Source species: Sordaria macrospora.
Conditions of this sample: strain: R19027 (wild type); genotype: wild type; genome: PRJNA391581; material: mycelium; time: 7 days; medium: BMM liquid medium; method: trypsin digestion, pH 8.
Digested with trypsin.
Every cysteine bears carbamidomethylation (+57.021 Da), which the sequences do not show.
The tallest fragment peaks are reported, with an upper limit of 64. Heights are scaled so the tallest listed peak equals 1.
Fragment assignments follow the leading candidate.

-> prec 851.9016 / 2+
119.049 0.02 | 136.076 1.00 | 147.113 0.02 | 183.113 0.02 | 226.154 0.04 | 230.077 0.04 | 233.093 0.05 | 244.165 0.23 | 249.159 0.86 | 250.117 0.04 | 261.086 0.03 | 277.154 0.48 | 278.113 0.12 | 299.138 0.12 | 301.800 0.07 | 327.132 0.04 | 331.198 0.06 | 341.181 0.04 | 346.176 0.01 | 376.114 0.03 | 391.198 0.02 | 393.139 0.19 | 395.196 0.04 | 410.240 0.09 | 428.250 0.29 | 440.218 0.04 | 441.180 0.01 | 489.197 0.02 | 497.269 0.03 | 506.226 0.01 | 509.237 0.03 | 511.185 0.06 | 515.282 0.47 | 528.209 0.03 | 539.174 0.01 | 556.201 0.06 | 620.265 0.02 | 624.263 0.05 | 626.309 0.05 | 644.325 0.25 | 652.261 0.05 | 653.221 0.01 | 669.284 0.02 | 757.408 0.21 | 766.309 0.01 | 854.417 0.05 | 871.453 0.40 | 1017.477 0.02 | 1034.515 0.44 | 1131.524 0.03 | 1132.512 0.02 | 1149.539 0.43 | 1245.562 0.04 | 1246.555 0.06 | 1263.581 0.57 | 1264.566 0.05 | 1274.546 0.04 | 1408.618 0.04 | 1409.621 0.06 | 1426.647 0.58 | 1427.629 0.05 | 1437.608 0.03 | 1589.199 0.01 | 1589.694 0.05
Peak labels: 136.076 is imm(Y) | 147.113 is y1 | 226.154 is y2-H2O | 230.077 is internal ND | 244.165 is y2 | 249.159 is a2 | 250.117 is internal YN-CO | 277.154 is b2 | 278.113 is internal YN | 299.138 is internal YY-CO | 327.132 is internal YY | 331.198 is y3 | 391.198 is internal YNL | 393.139 is internal YND | 410.240 is y4-H2O | 428.250 is y4 | 440.218 is b3 | 441.180 is internal YYN | 497.269 is y5-H2O | 506.226 is internal DYNL | 515.282 is y5 | 556.201 is internal YYND | 626.309 is y6-H2O | 644.325 is y6 | 652.261 is b5-NH3 | 669.284 is b5 | 757.408 is y7 | 854.417 is y8-NH3 | 871.453 is y8 | 1034.515 is y9 | 1131.524 is y10-H2O | 1132.512 is y10-NH3 | 1149.539 is y10 | 1245.562 is y11-H2O | 1246.555 is y11-NH3 | 1263.581 is y11 | 1409.621 is y12-NH3 | 1426.647 is y12
Proposed sequence: LYYNDYNLESPSPK (near certain)
Modified residues: none
Calculated monoisotopic mass: 1701.7886 Da
Share of listed intensity explained: 90%
Bond coverage: 12 of 13
Source protein: Beta-xylanase (SMACR_08023, A0A8S8ZT13)
Protein positions: 215-228
Measured neutral mass: 1701.789 Da